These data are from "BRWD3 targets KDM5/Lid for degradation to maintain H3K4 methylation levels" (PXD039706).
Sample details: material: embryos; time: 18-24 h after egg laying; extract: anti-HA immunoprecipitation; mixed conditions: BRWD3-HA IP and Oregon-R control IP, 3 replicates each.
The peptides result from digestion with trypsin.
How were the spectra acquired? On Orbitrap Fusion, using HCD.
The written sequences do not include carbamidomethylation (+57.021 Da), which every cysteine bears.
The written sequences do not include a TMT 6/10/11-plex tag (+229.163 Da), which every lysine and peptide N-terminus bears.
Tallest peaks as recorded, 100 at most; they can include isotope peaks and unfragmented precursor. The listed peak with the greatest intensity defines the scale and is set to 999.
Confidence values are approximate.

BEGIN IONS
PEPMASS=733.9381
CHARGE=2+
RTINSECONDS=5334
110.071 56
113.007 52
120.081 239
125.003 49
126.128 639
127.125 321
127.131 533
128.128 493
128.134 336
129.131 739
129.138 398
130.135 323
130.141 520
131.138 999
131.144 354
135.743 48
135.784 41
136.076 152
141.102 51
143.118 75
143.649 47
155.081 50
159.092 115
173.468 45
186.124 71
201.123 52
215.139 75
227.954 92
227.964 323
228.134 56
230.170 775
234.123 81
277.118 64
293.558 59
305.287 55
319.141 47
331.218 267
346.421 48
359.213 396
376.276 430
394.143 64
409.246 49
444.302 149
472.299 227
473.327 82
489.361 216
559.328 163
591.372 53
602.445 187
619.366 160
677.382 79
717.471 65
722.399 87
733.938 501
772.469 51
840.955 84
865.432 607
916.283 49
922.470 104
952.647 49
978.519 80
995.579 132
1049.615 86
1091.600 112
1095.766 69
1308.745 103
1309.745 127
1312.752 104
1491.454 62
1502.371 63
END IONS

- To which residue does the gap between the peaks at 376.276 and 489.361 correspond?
  Gap of 113.085 observed, consistent with residue mass 113.084 for leucine or isoleucine (L/I).

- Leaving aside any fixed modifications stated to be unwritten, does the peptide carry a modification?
  No, there is none to report.

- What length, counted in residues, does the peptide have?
  Number of residues: 8.

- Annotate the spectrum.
  y1 at 376.276 | y2 at 489.361 | y3 at 602.445 | y4 at 717.471 | y6 at 995.579 | b1 at 359.213 | b2 at 472.299 | b3 at 619.366 | b5 at 865.432 | b6 at 978.519 | b7 at 1091.600 | a1 at 331.218 | a2 at 444.302 | a3 at 591.372 | precursor^2+ at 733.938 | int(FMD) at 394.143 | F immonium at 120.081 | intact tag at 230.170 | tag reporter at 126.128 | tag reporter at 127.125 | tag reporter at 127.131 | tag reporter at 128.128 | tag reporter at 128.134 | tag reporter at 129.131 | tag reporter at 129.138 | tag reporter at 130.135 | tag reporter at 130.141 | tag reporter at 131.138 | tag reporter at 131.144

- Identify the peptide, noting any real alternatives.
  * EIFMDIIK, probability 0.99

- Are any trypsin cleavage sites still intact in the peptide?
  There are none.

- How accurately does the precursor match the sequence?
  The deviation from the calculated m/z of 733.9383 is -0.3 ppm.

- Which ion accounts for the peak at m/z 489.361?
  Assignment for m/z 489.361: y2, i.e. the last 2 residues (IK), charge 1+.

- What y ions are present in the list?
  y1, y2, y3, y4 and y6.